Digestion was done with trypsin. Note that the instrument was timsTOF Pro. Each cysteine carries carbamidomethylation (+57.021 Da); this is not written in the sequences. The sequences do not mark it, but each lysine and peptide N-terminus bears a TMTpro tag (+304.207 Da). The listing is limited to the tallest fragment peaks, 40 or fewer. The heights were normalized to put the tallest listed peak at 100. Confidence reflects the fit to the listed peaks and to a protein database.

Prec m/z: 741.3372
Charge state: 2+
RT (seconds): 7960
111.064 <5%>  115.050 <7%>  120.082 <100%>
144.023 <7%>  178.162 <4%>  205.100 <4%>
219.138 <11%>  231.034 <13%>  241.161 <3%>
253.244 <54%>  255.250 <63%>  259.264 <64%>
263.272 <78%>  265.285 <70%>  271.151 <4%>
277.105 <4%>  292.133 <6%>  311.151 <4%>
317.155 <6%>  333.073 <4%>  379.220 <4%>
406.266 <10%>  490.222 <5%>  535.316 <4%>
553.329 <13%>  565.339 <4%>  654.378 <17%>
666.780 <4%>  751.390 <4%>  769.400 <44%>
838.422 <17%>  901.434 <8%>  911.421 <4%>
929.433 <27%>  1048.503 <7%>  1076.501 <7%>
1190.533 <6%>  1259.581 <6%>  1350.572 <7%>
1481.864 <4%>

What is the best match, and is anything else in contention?
TFTDCFNCL [0.99]

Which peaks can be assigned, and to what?
292.133: y2
406.266: b1
553.329: b2
654.378: b3
769.400: b4
929.433: b5
1076.501: b6
1190.533: b7
1350.572: b8
535.316: b2-H2O
751.390: b4-H2O
911.421: b5-H2O
901.434: a5
1048.503: a6
120.082: immonium F

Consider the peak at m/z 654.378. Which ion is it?
Ion b3 is the peak at m/z 654.378: the first 3 residues (TFT), charge 1+.

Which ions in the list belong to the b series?
b1, b2, b3, b4, b5, b6, b7 and b8.

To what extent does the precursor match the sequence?
The expected m/z is 741.3398, making the error -3.6 ppm.